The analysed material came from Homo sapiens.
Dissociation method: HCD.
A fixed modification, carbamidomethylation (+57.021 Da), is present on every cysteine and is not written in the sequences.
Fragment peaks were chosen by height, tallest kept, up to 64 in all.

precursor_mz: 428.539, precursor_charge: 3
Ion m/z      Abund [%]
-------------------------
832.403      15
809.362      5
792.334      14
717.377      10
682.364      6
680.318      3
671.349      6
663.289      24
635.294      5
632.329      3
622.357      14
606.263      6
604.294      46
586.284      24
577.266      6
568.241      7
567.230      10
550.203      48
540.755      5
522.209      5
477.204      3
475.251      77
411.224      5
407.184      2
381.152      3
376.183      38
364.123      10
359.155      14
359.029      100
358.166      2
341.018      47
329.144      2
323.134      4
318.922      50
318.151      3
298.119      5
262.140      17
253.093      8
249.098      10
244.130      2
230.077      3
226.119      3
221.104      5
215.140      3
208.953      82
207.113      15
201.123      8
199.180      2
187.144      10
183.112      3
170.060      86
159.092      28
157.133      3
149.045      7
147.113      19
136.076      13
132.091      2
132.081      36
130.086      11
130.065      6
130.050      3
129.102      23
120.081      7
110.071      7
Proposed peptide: WQHDLEVNDK, very strong, 99%
Mods: none | Theoretical neutral mass: 1282.5942 Da | Share of listed intensity explained: 44% | Bonds covered: 7 of 9 | Taxon: Homo sapiens | Observed mass: 1282.595 Da | Order taken from the database: W1-H3
Peak annotations: 110.071 (imm H); 129.102 (y1-H2O); 130.086 (y1-NH3); 147.113 (y1); 159.092 (imm W); 230.077 (int ND); 244.130 (y2-H2O); 253.093 (int HD); 262.140 (y2); 298.119 (b2-NH3); 329.144 (int VND); 359.155 (y3-NH3); 376.183 (y3); 381.152 (int QHD); 475.251 (y4); 540.755 (y9-NH3++); 550.203 (b4-NH3); 567.230 (b4); 586.284 (y5-H2O); 604.294 (y5); 663.289 (b5-NH3); 680.318 (b5); 717.377 (y6); 792.334 (b6-NH3); 809.362 (b6); 832.403 (y7)